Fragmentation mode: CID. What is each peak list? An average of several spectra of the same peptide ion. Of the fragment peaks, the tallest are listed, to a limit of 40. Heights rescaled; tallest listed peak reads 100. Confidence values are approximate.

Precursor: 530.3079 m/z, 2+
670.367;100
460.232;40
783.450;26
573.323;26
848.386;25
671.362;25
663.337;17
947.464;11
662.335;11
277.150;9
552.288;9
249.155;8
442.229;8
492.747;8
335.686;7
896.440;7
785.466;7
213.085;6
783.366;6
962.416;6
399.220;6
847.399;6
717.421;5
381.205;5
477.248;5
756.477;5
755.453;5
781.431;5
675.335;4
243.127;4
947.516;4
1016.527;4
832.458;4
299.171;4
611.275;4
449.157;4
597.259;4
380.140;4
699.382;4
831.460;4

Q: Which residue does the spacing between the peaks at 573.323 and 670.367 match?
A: Gap: 97.044 | Match: proline (P) | Residue mass: 97.053

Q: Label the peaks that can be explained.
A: 460.232 y4; 573.323 y5; 670.367 y6; 335.686 y6++; 783.450 y7; 277.150 b2; 442.229 y4-H2O; 249.155 a2; 213.085 int PD; 671.362 y6 isotope

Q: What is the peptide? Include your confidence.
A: IYIPLPDTK (high, 99%)

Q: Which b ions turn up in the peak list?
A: b2.

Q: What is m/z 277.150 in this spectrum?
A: What appears at m/z 277.150 is b2, namely the first 2 residues (IY), charge 1+.

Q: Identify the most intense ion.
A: The ion y6 gives the peak at m/z 670.367; it corresponds to the last 6 residues (PLPDTK), charge 1+.